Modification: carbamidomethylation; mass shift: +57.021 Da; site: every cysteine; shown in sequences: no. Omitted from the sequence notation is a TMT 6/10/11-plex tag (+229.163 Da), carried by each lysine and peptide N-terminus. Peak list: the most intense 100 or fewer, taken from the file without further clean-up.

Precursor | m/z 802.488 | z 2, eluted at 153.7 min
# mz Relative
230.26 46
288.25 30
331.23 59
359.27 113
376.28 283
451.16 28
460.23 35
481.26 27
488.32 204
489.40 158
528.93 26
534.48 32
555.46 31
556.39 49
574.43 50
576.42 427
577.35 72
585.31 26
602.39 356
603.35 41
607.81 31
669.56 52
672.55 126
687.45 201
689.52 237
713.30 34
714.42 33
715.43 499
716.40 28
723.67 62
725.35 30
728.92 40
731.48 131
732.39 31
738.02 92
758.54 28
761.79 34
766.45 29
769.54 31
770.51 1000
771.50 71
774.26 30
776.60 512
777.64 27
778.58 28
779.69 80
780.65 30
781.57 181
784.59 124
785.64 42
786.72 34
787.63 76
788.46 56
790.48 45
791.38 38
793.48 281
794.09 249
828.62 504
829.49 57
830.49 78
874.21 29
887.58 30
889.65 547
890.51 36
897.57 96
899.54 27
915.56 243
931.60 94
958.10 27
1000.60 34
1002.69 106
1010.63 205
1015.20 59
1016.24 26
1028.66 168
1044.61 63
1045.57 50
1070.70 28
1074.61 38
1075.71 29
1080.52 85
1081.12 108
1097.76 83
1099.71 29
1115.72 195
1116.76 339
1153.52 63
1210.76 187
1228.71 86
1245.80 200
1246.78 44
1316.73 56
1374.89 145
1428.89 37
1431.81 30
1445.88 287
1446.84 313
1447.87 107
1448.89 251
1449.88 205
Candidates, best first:
#1 EENILSLSLK, probability 99%
Modified residues: only the fixed ones
Calculated monoisotopic mass: 1602.9598 Da
Share of listed intensity explained: 57%
Backbone bonds with an ion: 9 of 9
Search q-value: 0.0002
From protein: NEDD4-binding protein 2 (N4BP2, Q86UW6)
Taxon: Homo sapiens
Observed mass: 1602.961 Da
Order not fixed by the main ion series: none
Fragment annotation:
376.28: y1
489.40: y2
576.42: y3
689.52: y4
776.60: y5
889.65: y6
1002.69: y7
1116.76: y8
1245.80: y9
359.27: b1
488.32: b2
602.39: b3
715.43: b4
828.62: b5
915.56: b6
1028.66: b7
1115.72: b8
1228.71: b9
672.55: y4-NH3
758.54: y5-H2O
1099.71: y8-NH3
585.31: b3-NH3
897.57: b6-H2O
1010.63: b7-H2O
1097.76: b8-H2O
1210.76: b9-H2O
331.23: a1
460.23: a2
574.43: a3
687.45: a4
887.58: a6
1000.60: a7
793.48: precursor-H2O^2
577.35: y3 iso1
603.35: b3 iso1
716.40: b4 iso1
777.64: y5 iso1
829.49: b5 iso1
890.51: y6 iso1
1246.78: y9 iso1

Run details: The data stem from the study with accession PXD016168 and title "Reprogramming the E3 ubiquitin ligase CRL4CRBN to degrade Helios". The sample under study is from Homo sapiens. Recorded for this sample: run type: fraction series; strain: Jurkat; material: cells; health: T-cell acute lymphoblastic leukemia cell line; time: 4 hours; tmt channels: vehicle (DMSO) x3, ALV1 1 µM, ALV2 1 µM; fraction: 15. Proteins were proteolysed with trypsin. Acquisition details: instrument Orbitrap Fusion Lumos, fragmentation CID. Expect fragment mass errors of up to 0.5 m/z.